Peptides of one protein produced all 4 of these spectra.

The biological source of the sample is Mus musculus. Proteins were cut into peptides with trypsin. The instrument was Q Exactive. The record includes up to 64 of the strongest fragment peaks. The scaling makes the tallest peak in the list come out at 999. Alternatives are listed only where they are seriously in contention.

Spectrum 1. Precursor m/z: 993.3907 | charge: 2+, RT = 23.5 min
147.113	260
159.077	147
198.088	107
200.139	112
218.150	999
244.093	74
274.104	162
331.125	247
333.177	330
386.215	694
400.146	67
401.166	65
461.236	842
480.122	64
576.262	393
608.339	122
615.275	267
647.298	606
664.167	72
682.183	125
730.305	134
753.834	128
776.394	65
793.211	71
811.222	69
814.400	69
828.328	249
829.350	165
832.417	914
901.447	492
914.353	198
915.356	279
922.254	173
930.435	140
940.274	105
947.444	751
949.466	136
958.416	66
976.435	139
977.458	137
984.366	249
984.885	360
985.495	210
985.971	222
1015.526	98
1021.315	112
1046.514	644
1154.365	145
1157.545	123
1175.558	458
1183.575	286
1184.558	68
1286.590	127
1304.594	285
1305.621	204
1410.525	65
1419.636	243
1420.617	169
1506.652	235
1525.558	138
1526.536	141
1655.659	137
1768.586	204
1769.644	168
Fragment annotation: y1 +K (147.113) | y2 +A (218.150) | y3 +D (333.177) | y5 +GA (461.236) | y6 +D (576.262) | y7 +A (647.298) | y9 +GK (832.417) | y10 +D (947.444) | y11 +V (1046.514) | y12 +E (1175.558) | y13 +E (1304.594) | y14 +D (1419.636) | y15 +S (1506.652) | y15 2+ (753.834) | y16 +C(mmts) (1655.659) | y16 2+ (828.328) | y18 2+ +GD (914.353) | b2 +GT (159.077) | b4 +GD (331.125) | b5 +C(mmts) (480.122) | b7 +SD (682.183) | b8 +E (811.222) | b9 +E (940.274) | b11 +VD (1154.365) | b14 +GKA (1410.525) | b15 +D (1525.558) | y2-H2O (200.139) | y9-H2O (814.400) | y12-H2O (1157.545) | y13-H2O (1286.590) | b3-H2O (198.088) | b7-H2O (664.167) | b8-H2O (793.211) | b9-H2O (922.254) | b10-H2O (1021.315) | precursor-NH3 2+ (984.885) | int(ADG) (244.093) | int(TGD) (274.104) | int(EVDG) (401.166)
Putative peptide: GTGDC(mmts)SDEEVDGKADGADAK
How sure: confident

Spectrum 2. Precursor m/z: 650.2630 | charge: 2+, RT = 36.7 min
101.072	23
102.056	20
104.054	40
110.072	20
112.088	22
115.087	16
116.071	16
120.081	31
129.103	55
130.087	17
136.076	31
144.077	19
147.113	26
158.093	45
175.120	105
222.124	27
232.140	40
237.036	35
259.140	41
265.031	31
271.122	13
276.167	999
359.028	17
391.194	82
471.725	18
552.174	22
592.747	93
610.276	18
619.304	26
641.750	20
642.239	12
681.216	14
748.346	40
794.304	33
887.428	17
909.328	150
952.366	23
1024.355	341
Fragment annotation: y1 +R (175.120) | y2 +T (276.167) | y3 +D (391.194) | y5 +LD (619.304) | y6 +E (748.346) | y9 2+ +C(mmts)MR (592.747) | b2 +DC(mmts) (265.031) | b4 +MR (552.174) | b5 +E (681.216) | b6 +L (794.304) | b7 +D (909.328) | b8 +D (1024.355) | y1-NH3 (158.093) | y2-NH3 (259.140) | y7-NH3 (887.428) | a2 (237.036) | precursor-NH3 2+ (641.750) | imm. E (102.056) | imm. M (104.054) | imm. R-NH3 (112.088)
Putative peptide: DC(mmts)MRELDDTR
How sure: confident

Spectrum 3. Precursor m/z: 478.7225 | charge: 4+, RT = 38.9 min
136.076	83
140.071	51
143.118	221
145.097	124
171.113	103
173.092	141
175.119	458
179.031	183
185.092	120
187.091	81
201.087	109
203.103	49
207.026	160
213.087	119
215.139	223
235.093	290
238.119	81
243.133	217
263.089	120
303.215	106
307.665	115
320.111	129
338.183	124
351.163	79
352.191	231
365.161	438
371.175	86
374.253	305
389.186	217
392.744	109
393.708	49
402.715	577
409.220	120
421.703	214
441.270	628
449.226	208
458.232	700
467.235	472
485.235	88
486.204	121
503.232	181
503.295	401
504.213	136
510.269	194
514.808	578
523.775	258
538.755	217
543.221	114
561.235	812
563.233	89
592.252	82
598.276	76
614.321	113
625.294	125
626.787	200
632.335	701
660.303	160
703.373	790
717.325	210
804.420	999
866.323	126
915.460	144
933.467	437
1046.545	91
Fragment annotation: y1 +R (175.119) | y2 +K (303.215) | y3 +A (374.253) | y4 +E (503.295) | y5 +E (632.335) | y6 +A (703.373) | y6 2+ (352.191) | y7 +T (804.420) | y7 2+ (402.715) | y8 +E (933.467) | y8 2+ (467.235) | y9 +L (1046.545) | y9 2+ (523.775) | y10 2+ +C(mmts) (598.276) | y11 2+ +G (626.787) | b3 +KME (389.186) | b4 +D (504.213) | b5 +G (561.235) | b6 +V (660.303) | b7 +G (717.325) | b8 +C(mmts) (866.323) | y5-H2O (614.321) | y5-H2O 2+ (307.665) | y7-H2O 2+ (393.708) | y8-H2O (915.460) | y8-H2O 2+ (458.232) | b3-H2O (371.175) | b4-H2O (486.204) | b5-H2O (543.221) | int(TA-CO) (145.097) | int(TA) (173.092) | int(GC(mmts)-CO) (179.031) | int(AE) (201.087) | int(GC(mmts)) (207.026) | int(LE-CO) (215.139) | int(C(mmts)L-CO) (235.093) | int(LE) (243.133) | int(C(mmts)L) (263.089) | int(GC(mmts)L) (320.111)
Putative peptide: KMEDGVGC(mmts)LETAEEAKR
How sure: confident
Further peaks fit a co-eluting peptide: HEMPPHIYAITDTAYR/4 at m/z 479.49, with y2 (338.183) | y3 (409.220) | y4 (510.269) | b5 (592.252) | y5 (625.294)

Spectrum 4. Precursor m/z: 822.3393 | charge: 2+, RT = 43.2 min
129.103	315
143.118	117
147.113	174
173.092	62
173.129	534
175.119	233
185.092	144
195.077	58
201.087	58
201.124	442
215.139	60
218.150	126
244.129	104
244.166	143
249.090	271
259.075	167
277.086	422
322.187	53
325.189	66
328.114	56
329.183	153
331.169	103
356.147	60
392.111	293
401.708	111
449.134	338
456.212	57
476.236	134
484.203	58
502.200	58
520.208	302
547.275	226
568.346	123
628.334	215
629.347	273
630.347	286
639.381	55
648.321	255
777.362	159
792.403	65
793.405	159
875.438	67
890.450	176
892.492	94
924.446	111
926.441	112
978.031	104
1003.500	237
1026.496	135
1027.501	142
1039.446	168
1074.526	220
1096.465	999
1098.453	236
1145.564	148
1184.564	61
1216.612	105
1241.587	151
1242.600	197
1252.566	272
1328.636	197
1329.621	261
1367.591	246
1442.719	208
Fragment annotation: y1 +K (147.113) | y2 +A (218.150) | y4 +EE (476.236) | y5 +A (547.275) | y6 +T (648.321) | y7 +E (777.362) | y8 +L (890.450) | y9 +C(mmts) (1039.446) | y10 +G (1096.465) | y12 +GV (1252.566) | y13 +D (1367.591) | b2 +M(ox)E (277.086) | b3 +D (392.111) | b4 +G (449.134) | y1-H2O (129.103) | y2-NH3 (201.124) | y3-H2O (329.183) | b2-H2O (259.075) | b3-CH4SO (328.114) | b5-CH4SO (484.203) | a2 (249.090) | int(TA) (173.092) | int(AE) (201.087)
Putative peptide: M(ox)EDGVGC(mmts)LETAEEAK
How sure: confident

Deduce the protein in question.
Myosin-9 (Myh9, Q8VDD5).